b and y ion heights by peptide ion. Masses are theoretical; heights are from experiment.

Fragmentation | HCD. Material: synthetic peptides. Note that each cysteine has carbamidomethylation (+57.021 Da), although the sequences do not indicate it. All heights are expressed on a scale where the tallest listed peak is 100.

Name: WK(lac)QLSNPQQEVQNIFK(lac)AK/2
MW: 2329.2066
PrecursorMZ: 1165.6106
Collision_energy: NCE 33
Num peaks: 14
147.1128 13 y(1)
218.1499 18 y(2)
387.2027 100 b(2)
418.2660 29 y(3)
515.2612 78 b(3)
565.3344 48 y(4)
678.4185 16 y(5)
792.4614 31 y(6)
920.5200 21 y(7)
1019.5884 9 y(8)
1148.6310 40 y(9)
1276.6896 15 y(10)
1501.8009 82 y(12)
1615.8439 17 y(13)

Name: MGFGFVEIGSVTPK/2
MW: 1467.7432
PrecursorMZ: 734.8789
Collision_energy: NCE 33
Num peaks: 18
147.1128 32 y(1)
189.0692 41 b(2)
244.1656 97 y(2)
336.1376 22 b(3)
345.2133 54 y(3)
393.1591 16 b(4)
444.2816 6 y(4)
531.3137 9 y(5)
540.2275 7 b(5)
588.3351 66 y(6)
701.4192 58 y(7)
768.3385 5 b(7)
830.4618 100 y(8)
929.5302 100 y(9)
1076.5986 30 y(10)
1133.6201 69 y(11)
1225.5922 8 b(12)
1337.7100 15 y(13)

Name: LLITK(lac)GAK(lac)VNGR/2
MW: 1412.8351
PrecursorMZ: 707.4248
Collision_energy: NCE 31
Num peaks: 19
175.1190 84 y(1)
227.1754 100 b(2)
232.1404 9 y(2)
340.2595 8 b(3)
346.1833 21 y(3)
358.7061 1 y(6)^2+
385.2445 1 b(7)^2+
441.3072 4 b(4)
445.2518 19 y(4)
485.3026 1 b(8)^2+
537.7988 10 y(9)^2+
641.4232 4 b(5)
645.3679 12 y(5)
698.4447 1 b(6)
716.4050 6 y(6)
773.4265 97 y(7)
973.5425 31 y(8)
1074.5902 57 y(9)
1300.7583 2 y(11)

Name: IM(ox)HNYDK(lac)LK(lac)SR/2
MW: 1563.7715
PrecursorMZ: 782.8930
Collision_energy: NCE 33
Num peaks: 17
175.1190 13 y(1)
261.1267 4 b(2)
262.1510 14 y(2)
398.1856 8 b(3)
462.2671 18 y(3)
512.2286 5 b(4)
575.3511 18 y(4)
584.3038 3 y(8)^2+
652.8333 97 y(9)^2+
726.3510 12 y(10)^2+
775.4672 43 y(5)
890.4942 36 y(6)
990.4349 3 b(7)
1053.5575 62 y(7)
1103.5190 3 b(8)
1167.6005 100 y(8)
1304.6593 53 y(9)